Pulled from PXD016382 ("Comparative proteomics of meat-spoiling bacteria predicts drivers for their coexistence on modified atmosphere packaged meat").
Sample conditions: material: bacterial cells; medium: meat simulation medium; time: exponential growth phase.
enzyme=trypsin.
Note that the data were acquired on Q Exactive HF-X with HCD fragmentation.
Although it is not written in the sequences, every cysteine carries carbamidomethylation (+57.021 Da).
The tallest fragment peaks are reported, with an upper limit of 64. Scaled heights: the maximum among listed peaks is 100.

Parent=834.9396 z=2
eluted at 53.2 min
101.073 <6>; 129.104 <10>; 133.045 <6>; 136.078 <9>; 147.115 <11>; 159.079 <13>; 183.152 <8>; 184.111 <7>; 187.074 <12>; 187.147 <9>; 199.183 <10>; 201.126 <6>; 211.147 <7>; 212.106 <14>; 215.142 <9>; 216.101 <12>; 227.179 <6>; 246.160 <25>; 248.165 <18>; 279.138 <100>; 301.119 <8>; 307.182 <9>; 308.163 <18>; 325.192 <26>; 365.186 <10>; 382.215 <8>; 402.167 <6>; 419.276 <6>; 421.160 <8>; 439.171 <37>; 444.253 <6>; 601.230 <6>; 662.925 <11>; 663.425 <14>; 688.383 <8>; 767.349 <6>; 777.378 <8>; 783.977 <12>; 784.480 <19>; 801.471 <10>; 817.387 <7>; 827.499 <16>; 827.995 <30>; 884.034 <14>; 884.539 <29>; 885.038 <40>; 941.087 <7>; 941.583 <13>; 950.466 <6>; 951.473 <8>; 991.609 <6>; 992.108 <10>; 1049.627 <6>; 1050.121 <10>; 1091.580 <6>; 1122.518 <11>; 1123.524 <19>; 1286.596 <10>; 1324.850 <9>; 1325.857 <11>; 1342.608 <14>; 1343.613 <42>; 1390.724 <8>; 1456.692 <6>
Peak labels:
  279.138 y2
  439.171 y3
  767.349 y6
  444.253 b4
  688.383 b6
  801.471 b7
  1390.724 b12
  421.160 y3-H2O
  101.073 imm(Q)
  133.045 imm(C(cam))
  136.078 imm(Y)
Top candidate: SKEVLMLTQTVCPY - 65%; alternatively none of these - 35%